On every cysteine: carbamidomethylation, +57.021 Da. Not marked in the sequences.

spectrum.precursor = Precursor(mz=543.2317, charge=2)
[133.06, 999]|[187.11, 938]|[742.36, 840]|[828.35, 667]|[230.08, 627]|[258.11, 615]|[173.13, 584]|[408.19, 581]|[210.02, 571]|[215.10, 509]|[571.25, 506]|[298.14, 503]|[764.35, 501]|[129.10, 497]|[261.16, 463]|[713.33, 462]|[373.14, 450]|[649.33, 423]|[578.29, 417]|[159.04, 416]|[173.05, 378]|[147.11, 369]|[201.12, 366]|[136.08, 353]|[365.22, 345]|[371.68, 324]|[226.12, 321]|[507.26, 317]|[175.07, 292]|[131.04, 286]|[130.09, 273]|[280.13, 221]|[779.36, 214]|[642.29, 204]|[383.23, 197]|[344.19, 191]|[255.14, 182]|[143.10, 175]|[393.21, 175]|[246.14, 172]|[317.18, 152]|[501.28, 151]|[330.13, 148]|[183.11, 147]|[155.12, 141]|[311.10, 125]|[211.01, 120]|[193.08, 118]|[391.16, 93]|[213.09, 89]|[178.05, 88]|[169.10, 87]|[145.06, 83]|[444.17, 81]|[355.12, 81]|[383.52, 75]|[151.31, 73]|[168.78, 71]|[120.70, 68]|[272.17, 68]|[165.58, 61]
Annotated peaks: {"y7": 828.35, "b2": 258.11, "y3": 408.19, "y4": 571.25, "y7-CH4SO": 764.35, "y1-H2O": 129.10, "y2": 261.16, "y6": 713.33, "b3": 373.14, "y6-CH4SO": 649.33, "y5-CH4SO": 578.29, "b1": 159.04, "y1": 147.11, "Y immonium": 136.08, "y4-CH4SO": 507.26, "a1": 131.04, "y1-NH3": 130.09, "y5": 642.29, "y3-CH4SO": 344.19, "y3-NH3": 391.16, "b4": 444.17, "b3-H2O": 355.12}
Sequences that fit:
* [Carbamyl]-DVDAAYM[Oxidation]NK (90%)
Modified residues: carbamylation on the N-terminus and oxidation on M7; Elemental formula: C44H68N12O18S; Monoisotopic mass: 1084.4495 Da; Bond coverage: 8 of 8; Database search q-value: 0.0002; Order not fixed by the main ion series: none

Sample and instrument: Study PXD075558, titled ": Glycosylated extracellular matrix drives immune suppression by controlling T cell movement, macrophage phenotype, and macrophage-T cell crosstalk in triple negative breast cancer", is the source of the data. The biological source of the sample is Homo sapiens. The protein sample was treated with trypsin for digestion. These spectra were measured on Q Exactive.